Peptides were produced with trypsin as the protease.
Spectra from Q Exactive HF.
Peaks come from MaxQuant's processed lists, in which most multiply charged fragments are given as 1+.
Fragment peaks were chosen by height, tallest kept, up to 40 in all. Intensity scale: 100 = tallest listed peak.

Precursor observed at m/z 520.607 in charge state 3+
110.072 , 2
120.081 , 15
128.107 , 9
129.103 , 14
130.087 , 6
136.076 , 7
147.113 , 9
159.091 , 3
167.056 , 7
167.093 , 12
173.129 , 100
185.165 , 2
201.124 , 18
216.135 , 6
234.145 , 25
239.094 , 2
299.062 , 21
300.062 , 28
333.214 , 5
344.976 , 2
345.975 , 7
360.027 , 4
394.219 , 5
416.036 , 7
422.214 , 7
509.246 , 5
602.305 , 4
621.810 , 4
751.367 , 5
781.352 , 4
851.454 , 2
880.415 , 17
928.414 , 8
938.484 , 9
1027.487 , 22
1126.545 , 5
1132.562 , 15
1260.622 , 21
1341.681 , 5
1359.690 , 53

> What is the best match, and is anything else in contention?
1. SIVGAH[Carbamidomethyl]SIEEFVSK [high, 90%]

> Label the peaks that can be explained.
173.129 = a2; 1359.690 = y12; 234.145 = y2; 1260.622 = y11; 201.124 = b2; 120.081 = imm(F); 1132.562 = y9; 129.103 = y1-H2O; 147.113 = y1; 938.484 = y8; 422.214 = int VGAH[Carbamidomethyl]; 216.135 = y2-H2O; 130.087 = y1-NH3; 1341.681 = y12-H2O; 333.214 = y3; 621.810 = y11-H2O(2+); 602.305 = y10(2+); 851.454 = y7; 110.072 = imm(H)